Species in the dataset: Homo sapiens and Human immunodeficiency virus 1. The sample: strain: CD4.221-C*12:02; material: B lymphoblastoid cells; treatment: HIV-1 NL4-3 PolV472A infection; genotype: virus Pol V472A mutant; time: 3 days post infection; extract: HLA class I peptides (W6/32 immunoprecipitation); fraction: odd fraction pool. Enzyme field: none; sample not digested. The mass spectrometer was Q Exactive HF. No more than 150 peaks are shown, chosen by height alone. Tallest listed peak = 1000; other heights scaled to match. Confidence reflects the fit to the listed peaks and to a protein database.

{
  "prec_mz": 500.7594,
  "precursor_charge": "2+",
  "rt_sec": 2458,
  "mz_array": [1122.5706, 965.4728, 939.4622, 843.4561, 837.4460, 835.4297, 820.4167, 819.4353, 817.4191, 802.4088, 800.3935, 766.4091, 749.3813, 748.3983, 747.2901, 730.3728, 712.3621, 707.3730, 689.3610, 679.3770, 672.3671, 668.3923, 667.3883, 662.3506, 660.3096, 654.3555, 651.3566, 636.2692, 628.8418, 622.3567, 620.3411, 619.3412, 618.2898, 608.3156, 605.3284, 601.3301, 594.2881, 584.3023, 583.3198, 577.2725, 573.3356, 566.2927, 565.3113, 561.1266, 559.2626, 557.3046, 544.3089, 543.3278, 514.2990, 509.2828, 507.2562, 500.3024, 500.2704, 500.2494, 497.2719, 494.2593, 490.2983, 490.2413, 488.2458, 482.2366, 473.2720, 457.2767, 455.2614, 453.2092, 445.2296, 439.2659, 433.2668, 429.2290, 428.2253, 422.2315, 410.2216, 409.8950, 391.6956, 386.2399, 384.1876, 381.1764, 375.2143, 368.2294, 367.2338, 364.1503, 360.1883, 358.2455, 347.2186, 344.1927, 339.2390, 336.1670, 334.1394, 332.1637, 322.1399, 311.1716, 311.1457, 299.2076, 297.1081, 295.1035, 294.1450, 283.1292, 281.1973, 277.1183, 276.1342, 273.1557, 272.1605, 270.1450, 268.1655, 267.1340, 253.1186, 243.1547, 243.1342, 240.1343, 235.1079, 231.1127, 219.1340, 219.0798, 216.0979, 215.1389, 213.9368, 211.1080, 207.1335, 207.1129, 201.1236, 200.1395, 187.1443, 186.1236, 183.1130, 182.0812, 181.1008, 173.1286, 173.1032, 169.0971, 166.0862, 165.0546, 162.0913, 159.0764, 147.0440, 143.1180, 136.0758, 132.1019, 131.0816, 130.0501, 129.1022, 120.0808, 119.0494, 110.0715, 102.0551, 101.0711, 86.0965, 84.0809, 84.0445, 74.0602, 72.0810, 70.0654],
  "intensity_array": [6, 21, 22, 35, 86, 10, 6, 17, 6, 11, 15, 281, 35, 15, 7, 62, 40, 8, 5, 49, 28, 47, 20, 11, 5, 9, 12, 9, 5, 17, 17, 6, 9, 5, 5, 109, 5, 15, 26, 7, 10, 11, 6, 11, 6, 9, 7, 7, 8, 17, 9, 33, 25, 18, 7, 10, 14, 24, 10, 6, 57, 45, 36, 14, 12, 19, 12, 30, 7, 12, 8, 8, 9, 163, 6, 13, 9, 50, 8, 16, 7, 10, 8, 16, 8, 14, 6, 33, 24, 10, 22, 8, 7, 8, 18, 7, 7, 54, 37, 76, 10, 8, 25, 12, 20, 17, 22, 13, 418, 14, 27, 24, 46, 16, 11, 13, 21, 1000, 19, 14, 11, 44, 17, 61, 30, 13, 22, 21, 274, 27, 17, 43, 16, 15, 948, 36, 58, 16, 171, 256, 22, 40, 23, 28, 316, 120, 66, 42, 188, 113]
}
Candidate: YASGKISQF
Confidence: near certain, 99%
Theoretical neutral mass: 999.5025 Da; Mass error: +1.7 ppm; Bonds covered: 8 of 8; Source protein: Large ribosomal subunit protein bL19m (MRPL19, P49406); Residues: 125-133; Measured neutral mass: 999.504 Da; Stretches of unproven order: none
Matched peaks: a2 (207.1129) | Y immonium (136.0758) | b2 (235.1079) | L/I immonium (86.0965) | y7 (766.4091) | y1 (166.0862) | F immonium (120.0808) | int. SGKI (386.2399) | K-NH3 immonium (84.0809) | y8 (837.4460) | int. SGK (273.1557) | Q-NH3 immonium (84.0445) | int. AS-CO (131.0816) | y2-NH3 (277.1183) | y6 (679.3770) | int. SQ (216.0979) | int. KISQ (457.2767) | int. GK (186.1236) | int. AS (159.0764) | y2-H2O (276.1342) | y7-NH3 (749.3813) | Q immonium (101.0711) | b3 (322.1399) | int. IS (201.1236) | y2 (294.1450) | y5 (622.3567) | int. IS-H2O (183.1130) | y8-H2O (819.4353) | b6 (620.3411) | int. ASGK (344.1927) | y3-NH3 (364.1503) | y7-H2O (748.3983) | y3 (381.1764) | int. IS-CO (173.1286) | y6-NH3 (662.3506) | y4 (494.2593) | b8 (835.4297) | b5 (507.2562) | y8-H2O++ (410.2216) | b7 (707.3730) | int. GKI (299.2076) | y8-NH3 (820.4167) | b8-H2O (817.4191) | y5-NH3 (605.3284) | b7-H2O (689.3610)